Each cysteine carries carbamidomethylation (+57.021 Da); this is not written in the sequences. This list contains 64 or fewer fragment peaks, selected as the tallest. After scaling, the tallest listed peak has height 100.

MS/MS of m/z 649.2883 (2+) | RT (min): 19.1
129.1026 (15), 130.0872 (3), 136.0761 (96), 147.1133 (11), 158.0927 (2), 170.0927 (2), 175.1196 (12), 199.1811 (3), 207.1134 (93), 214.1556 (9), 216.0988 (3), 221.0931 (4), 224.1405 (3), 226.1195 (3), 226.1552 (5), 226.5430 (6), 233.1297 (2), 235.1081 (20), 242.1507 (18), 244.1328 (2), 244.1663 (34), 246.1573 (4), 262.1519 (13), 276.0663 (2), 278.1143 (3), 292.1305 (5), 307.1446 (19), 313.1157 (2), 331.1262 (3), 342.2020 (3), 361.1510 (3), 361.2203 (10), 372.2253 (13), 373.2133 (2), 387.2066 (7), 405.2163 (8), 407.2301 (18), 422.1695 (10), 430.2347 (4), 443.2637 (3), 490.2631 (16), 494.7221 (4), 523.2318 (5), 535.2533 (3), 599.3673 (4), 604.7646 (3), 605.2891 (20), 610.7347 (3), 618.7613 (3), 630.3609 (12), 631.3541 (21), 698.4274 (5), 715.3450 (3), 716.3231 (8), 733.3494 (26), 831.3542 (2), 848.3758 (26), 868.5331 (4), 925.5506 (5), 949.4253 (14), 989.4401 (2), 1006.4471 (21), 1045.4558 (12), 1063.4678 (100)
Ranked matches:
* AYGGTDQDEVSR: 0.99
Elemental formula: C52H80N16O23 | Monoisotopic mass: 1296.5582 Da | Intensity explained: 65% | Bond coverage: 10 of 11 | Protein: Fibronectin type-III domain-containing protein (Ferpe_1845, H9UEF3) | Protein positions: 970-981 | Protein's organism: Fervidobacterium pennivorans | Observed mass: 1296.562 Da
Annotation: 1063.4678 -> y10 | 136.0761 -> immonium Y | 207.1134 -> a2 | 848.3758 -> y7 | 733.3494 -> y6 | 1006.4471 -> y9 | 605.2891 -> y5 | 235.1081 -> b2 | 490.2631 -> y4 | 949.4253 -> y8 | 262.1519 -> y2 | 175.1196 -> y1 | 1045.4558 -> y10-H2O | 361.2203 -> y3 | 716.3231 -> y6-NH3 | 292.1305 -> b3 | 523.2318 -> y10-H2O(2+) | 221.0931 -> int. YG | 494.7221 -> y9-H2O(2+) | 278.1143 -> int. YGG | 715.3450 -> y6-H2O | 604.7646 -> y11-H2O(2+) | 216.0988 -> int. GGT | 331.1262 -> int. GGTD | 831.3542 -> y7-NH3 | 158.0927 -> y1-NH3

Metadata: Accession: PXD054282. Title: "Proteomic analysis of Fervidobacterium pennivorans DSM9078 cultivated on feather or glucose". The origin of the sample is Fervidobacterium pennivorans DSM 9078. Recorded for this sample: strain: DSM 9078; genome: CP003260. enzyme=trypsin. Acquisition instrument: Orbitrap Exploris 480.